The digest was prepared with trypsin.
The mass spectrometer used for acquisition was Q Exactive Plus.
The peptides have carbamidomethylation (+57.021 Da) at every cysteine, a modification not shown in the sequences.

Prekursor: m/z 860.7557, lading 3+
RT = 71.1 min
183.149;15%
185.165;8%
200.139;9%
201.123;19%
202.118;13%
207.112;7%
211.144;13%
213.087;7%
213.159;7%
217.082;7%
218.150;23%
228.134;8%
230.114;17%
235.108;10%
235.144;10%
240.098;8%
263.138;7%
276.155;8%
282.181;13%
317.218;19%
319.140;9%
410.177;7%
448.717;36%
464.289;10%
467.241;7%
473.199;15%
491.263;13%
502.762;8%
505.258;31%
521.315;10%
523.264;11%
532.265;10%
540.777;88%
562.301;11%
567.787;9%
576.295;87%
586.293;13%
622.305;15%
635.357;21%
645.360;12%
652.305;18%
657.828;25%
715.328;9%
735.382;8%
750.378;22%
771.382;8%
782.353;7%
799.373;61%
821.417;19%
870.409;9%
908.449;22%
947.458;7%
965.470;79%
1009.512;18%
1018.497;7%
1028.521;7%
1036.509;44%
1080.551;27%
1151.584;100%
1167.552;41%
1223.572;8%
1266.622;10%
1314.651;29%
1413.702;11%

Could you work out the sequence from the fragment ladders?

The precursor, m/z 860.7557 with charge state 3+, has neutral mass 2579.245 Da.

y ions in order from the C-terminus, measured from water plus a proton (19.018):
y2 218.150: +199.132 = a gap that may be A + K (this step gives no order)
y3 317.218: +99.068 = V
y4 464.289: +147.071 = F
y5 521.315: +57.026 = G
y6 635.357: +114.042 = N
y7 750.378: +115.021 = D
y8 821.417: +71.039 = A
y9 908.449: +87.032 = S
y10 965.470: +57.021 = G
y11 1036.509: +71.039 = A
y12 1167.552: +131.043 = M
y13 1266.622: +99.070 = V
MH+ minus the last y ion: 1313.63 = residues not identified by this step

b ladder from the N-terminus, baseline proton = 1.007:
b? 410.177: +409.170 = residues not identified by this step
b? 523.264: +113.087 = L/I
b? 652.305: +129.041 = E
b? 799.373: +147.068 = F
b? 1009.512: +210.139 = a gap that may be L/I + P (this step gives no order)
b? 1080.551: +71.039 = A
b? 1151.584: +71.033 = A
b? 1314.651: +163.067 = Y

Putting the steps together: [gap 409.170]LEF[gap 210.139]AAYVMAGSADNGFV[gap 199.132]. This is not a full sequence. L is written for L/I.

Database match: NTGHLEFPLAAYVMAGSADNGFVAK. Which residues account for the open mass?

NTGH weighs 409.171, for the gap of 409.170.
PL weighs 210.137, for the gap of 210.139.
AK weighs 199.132, for the gap of 199.132.
Total: 2579.248 Da calculated, 2579.245 Da from the precursor.

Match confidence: almost certain, 99%
Matched peaks: b11 = 1151.584 | b10^2 = 540.777 | b11^2 = 576.295 | y10 = 965.470 | b7 = 799.373 | y11 = 1036.509 | y12 = 1167.552 | b8^2 = 448.717 | b9^2 = 505.258 | b12 = 1314.651 | b10 = 1080.551 | b12^2 = 657.828 | y2 = 218.150 | y9 = 908.449 | y7 = 750.378 | y6 = 635.357 | y3 = 317.218 | y2-NH3 = 201.123 | y8 = 821.417 | b6 = 652.305 | b9 = 1009.512 | internal PL-CO = 183.149 | internal PLA = 282.181 | internal PL = 211.144 | b5 = 523.264 | internal YV-CO = 235.144 | y5 = 521.315 | y13 = 1266.622 | y4 = 464.289 | b10-NH3^2 = 532.265 | internal AY = 235.108 | b11-NH3^2 = 567.787 | y2-H2O = 200.139 | internal NGF = 319.140 | a7 = 771.382 | b7-NH3 = 782.353 | y10-H2O = 947.458 | internal YV = 263.138 | b4 = 410.177 | internal AY-CO = 207.112 | y11-H2O = 1018.497